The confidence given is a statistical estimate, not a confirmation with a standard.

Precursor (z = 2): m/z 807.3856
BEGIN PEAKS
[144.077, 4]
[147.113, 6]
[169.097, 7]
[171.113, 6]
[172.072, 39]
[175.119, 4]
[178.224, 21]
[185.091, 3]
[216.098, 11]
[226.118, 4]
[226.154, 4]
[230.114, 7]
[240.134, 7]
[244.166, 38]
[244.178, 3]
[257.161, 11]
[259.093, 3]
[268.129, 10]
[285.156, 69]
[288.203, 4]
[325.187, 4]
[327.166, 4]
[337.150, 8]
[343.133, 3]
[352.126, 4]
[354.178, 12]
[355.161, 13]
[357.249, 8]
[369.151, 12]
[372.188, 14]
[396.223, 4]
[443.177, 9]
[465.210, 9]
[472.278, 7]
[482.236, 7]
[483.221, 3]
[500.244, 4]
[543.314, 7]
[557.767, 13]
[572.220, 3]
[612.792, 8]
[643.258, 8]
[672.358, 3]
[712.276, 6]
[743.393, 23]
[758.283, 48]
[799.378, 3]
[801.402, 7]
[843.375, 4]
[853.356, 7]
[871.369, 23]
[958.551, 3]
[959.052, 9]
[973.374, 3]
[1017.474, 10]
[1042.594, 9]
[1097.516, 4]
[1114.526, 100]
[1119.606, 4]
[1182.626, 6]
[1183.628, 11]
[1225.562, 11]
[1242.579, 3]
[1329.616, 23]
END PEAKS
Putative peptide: NGLSQPSEEEADIPK [confident]
Chemical formula: C67H108N18O28; Calculated monoisotopic mass: 1612.7580 Da; Precursor error: -0.9 ppm; Explained intensity: 65%; Bonds covered: 12 of 14; Source protein: Nucleolar RNA helicase 2 (Ddx21, Q9JIK5); Position in protein: 149-163; Protein's organism: Mus musculus; Measured neutral mass: 1612.757 Da; Order not shown by the fragments: N1-G2, S7-E8
Fragment assignments: a2 144.077, y1 147.113, int(GL) 171.113, b2 172.072, int(PS) 185.091, int(SQ) 216.098, int(QP) 226.118, y2-18 226.154, y2 244.166, a3 257.161, int(EE) 259.093, b3-17 268.129, b3 285.156, b4-18 354.178, b4-17 355.161, y3 357.249, b4 372.188, int(PSEE) 443.177, y4 472.278, b5-18 482.236, b5-17 483.221, b5 500.244, y5 543.314, y10^2 557.767, int(PSEEE) 572.220, y11-18^2 612.792, int(PSEEEA) 643.258, y6 672.358, y7 801.402, y9 1017.474, y10 1114.526, y11-17 1225.562, y11 1242.579, y12 1329.616

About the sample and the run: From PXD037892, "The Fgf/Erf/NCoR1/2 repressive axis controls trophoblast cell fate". The biological material was derived from Mus musculus. Recorded for this sample: strain: TSGFP trophoblast stem cell line; material: trophoblast stem cells; genotype: Tbl1x-3xFlag overexpression; treatment: PD0325901; dose: 3 µM; extract: anti-FLAG co-immunoprecipitation of nuclear extract, on-bead digest; method: Orbitrap Fusion Lumos. Protease used: trypsin. These are HCD spectra.